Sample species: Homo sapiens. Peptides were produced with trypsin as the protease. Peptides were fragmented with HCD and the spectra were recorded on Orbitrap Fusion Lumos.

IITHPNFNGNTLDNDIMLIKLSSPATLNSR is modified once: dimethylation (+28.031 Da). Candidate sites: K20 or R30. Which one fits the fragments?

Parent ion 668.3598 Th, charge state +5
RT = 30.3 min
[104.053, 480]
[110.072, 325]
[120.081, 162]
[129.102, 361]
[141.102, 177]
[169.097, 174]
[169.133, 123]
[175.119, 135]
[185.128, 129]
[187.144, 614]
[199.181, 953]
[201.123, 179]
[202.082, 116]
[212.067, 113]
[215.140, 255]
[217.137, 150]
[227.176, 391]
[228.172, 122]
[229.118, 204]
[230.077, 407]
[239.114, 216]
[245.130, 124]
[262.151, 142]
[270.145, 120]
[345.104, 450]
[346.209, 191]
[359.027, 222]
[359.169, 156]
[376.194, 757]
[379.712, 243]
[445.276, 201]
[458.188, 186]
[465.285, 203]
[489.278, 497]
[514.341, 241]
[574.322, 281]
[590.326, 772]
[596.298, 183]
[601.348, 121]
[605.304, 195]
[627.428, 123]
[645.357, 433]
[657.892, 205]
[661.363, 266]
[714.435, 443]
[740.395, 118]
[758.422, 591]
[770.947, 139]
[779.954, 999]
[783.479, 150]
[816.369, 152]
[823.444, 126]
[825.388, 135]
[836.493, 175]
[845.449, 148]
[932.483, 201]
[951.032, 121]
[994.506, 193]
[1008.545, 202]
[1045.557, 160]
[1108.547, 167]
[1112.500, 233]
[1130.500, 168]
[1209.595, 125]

K20 is the modified position, so the peptide reads IITHPNFNGNTLDNDIMLIK[+28.0313]LSSPATLNSR. Evidence: y3 at 376.194, y5 at 590.326 and y7 at 758.422. Fits K20. Does not fit R30.

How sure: 0.90
Interpreted peaks: 175.12 y1 +R, 262.15 y2 +S, 376.19 y3 +N, 489.28 y4 +L, 590.33 y5 +T, 661.36 y6 +A, 758.42 y7 +P, 379.71 y7++, 845.45 y8 +S, 932.48 y9 +S, 1045.56 y10 +L, 601.35 y11++ +K[+28.0313], 657.89 y12++ +I, 714.44 y13++ +L, 779.95 y14++ +M, 836.49 y15++ +I, 951.03 y17++ +ND, 1008.55 y18++ +D, 227.18 b2 +II, 465.29 b4 +TH, 823.44 b7 +PNF, 994.51 b9 +NG, 1108.55 b10 +N, 1209.60 b11 +T, 605.30 b11++, 359.17 y3-NH3, 770.95 y14-H2O++, 596.30 b11-H2O++, 825.39 b15-NH3++, 199.18 a2, 141.10 PA-CO internal, 169.10 PA internal, 187.14 IT-CO internal, 201.12 LS internal, 202.08 NS internal, 215.14 IT internal, 217.14 IM-CO internal, 229.12 LD internal, 230.08 DN internal, 239.11 TH internal, 245.13 IM internal, 270.15 PAT internal, 345.10 DND internal, 458.19 LDND internal, 514.34 MLIK[+28.0313] internal, 104.05 Imm-M, 110.07 Imm-H, 120.08 Imm-F